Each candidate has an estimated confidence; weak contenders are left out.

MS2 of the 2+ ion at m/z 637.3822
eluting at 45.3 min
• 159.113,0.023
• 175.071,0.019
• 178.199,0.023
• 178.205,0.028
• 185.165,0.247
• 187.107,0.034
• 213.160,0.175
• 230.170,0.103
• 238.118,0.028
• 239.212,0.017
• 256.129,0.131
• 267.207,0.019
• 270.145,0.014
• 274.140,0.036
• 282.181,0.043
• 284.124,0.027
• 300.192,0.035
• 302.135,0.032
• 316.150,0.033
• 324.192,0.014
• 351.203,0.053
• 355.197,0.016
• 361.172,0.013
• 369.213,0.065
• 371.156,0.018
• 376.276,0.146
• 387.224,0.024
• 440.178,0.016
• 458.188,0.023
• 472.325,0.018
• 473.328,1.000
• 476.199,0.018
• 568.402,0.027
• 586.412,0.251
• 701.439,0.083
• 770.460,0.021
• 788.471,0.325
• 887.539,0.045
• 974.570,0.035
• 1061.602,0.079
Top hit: LVSSVSDLPK[TMT6plex] [99%]
Modifications: a TMT 6/10/11-plex tag on K10
Elemental formula: C54[13C]4H101N12[15N]O18
Calculated monoisotopic mass: 1272.7492 Da
Intensity explained: 91%
Backbone bonds with an ion: 8 of 9
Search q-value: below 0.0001
Species: Mus musculus
Observed mass: 1272.750 Da
Annotated peaks: 159.113 [VS-CO internal], 175.071 [SS internal], 185.165 [a2], 187.107 [VS internal], 213.160 [b2], 230.170 [cleaved tag], 256.129 [VSS-H2O internal], 274.140 [VSS internal], 282.181 [b3-H2O], 284.124 [VSD-H2O internal], 300.192 [b3], 302.135 [VSD internal], 316.150 [SDL internal], 361.172 [SSVS internal], 369.213 [b4-H2O], 376.276 [y1], 387.224 [b4], 473.328 [y2], 568.402 [y3-H2O], 586.412 [y3], 701.439 [y4], 770.460 [y5-H2O], 788.471 [y5], 887.539 [y6], 974.570 [y7], 1061.602 [y8]

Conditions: Sampled organism(s): Mus musculus. Conditions of this sample: run type: fraction series; material: liver; genotype: Hlcs floxed; time: 24 h fasted; tmt mix: eGFP-injected control and iCre-injected Hlcs liver knockout; fraction: 14. The proteins underwent trypsin digestion. Precursors were fragmented using HCD; instrument: Orbitrap Fusion Lumos.